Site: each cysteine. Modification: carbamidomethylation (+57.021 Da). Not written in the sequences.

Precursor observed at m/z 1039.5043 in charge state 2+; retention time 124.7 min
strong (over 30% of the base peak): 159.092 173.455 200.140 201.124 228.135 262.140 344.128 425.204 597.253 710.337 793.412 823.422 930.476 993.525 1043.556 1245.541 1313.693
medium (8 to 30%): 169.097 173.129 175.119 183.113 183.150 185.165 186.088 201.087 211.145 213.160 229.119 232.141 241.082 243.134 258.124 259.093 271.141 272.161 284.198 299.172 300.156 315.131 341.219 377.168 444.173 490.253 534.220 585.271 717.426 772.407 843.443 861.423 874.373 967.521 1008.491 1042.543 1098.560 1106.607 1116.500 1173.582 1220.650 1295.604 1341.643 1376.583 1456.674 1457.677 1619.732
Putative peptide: INAEEWDNIGLLIGDYDK
Estimated probability: 0.99
Other contenders: none
Precursor error: -3.1 ppm
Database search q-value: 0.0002
From protein: Dinuclear metal center protein, YbgI family (HMPREF0397_0657, D5RBS2)
Precursor neutral mass: 2076.994 Da
Order not fixed by the main ion series: I1-N2, E4-D7, G10-L11, G14-D15, D17-K18
Marked peaks:
262.140	y2
425.204	y3
597.253	y5
710.337	y6
823.422	y7
993.525	y9
1106.607	y10
1220.650	y11
228.135	b2
299.172	b3
200.140	a2
284.198	IGL internal
315.131	NAE internal
444.173	NAEE internal
159.092	imm W
Looks chimeric with: FNRDTNIFATDAVIAYVNGEIPYSADLK/3 at m/z 1039.85, with y7 793.412, b7 861.423, b8 1008.491, b11 1295.604

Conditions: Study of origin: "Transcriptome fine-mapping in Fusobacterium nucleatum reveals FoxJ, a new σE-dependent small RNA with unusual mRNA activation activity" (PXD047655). Source organism: Fusobacterium nucleatum subsp. nucleatum ATCC 23726. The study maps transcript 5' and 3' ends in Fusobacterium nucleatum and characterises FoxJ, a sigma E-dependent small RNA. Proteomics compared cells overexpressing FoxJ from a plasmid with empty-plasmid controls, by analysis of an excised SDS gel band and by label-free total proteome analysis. Gel band excision with in-gel trypsin digestion, or reduction/alkylation, acetone precipitation, Lys-C/trypsin digestion of total protein; nanoLC-MS/MS on Orbitrap Fusion ETD with EASY-nLC 1000; MaxQuant label-free quantification. Conditions of this sample: strain: ATCC 23726; material: cells; genome: NZ_CP028109.1. Proteolysis: trypsin. The instrument in this experiment was Orbitrap Fusion; ions were fragmented by HCD.